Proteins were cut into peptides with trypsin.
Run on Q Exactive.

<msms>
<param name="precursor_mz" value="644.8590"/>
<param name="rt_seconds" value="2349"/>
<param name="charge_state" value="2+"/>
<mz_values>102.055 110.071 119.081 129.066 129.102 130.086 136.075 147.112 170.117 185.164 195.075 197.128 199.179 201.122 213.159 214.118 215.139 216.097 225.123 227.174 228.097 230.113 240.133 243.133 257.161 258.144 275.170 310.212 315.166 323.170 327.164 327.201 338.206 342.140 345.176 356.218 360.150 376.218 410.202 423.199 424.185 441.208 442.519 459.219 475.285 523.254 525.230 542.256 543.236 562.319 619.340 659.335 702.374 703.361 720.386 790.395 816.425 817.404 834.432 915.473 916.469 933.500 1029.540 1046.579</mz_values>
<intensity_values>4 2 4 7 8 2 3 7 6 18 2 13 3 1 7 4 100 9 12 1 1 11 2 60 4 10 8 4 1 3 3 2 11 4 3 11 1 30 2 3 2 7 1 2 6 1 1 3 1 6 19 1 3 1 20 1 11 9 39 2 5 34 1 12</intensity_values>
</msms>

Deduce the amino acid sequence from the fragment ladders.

The 2+ precursor ion, m/z 644.8590, has neutral mass 1287.703 Da.

y-ion series, C-terminus onward, starting at 19.018 (water plus a proton):
y1 147.112: +128.094 = K
y2 275.170: +128.058 = Q
y3 376.218: +101.048 = T
y4 475.285: +99.067 = V
y5 562.319: +87.034 = S
y6 619.340: +57.021 = G
y7 720.386: +101.046 = T
y8 834.432: +114.046 = N
y9 933.500: +99.068 = V
y10 1046.579: +113.079 = L/I
Step from the last y ion to MH+: 242.13 = possibly E + L/I, or K + N (order not shown)

b series, read from the N-terminus, starting from a proton (1.007):
b2 243.133: +242.126 = possibly E + L/I, or K + N (order not shown)
b3 356.218: +113.085 = L/I

From these steps alone: (242.126 Da)LVNTGSVTQK. Any L could be I.

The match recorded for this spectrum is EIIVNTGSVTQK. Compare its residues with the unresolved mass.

242.126: EI, 242.127 by calculation
Peptide mass: 1287.703 Da (calculated).

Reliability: high
Matched peaks:
y1 147.112
y2 275.170
y3 376.218
y4 475.285
y5 562.319
y6 619.340
y7 720.386
y8 834.432
y9 933.500
y10 1046.579
b2 243.133
b3 356.218
y1-H2O 129.102
y1-NH3 130.086
y2-H2O 257.161
y2-NH3 258.144
y7-H2O 702.374
y7-NH3 703.361
y8-H2O 816.425
y8-NH3 817.404
y9-NH3 916.469
b2-H2O 225.123
b3-H2O 338.206
a1 102.055
a2 215.139
IV-CO internal 185.164
II-CO internal 199.179
VT internal 201.122
IV internal 213.159
VN internal 214.118
NT internal 216.097
II internal 227.174
TQ internal 230.113
VNT internal 315.166
IVN internal 327.201
TGSV internal 345.176
NTGS internal 360.150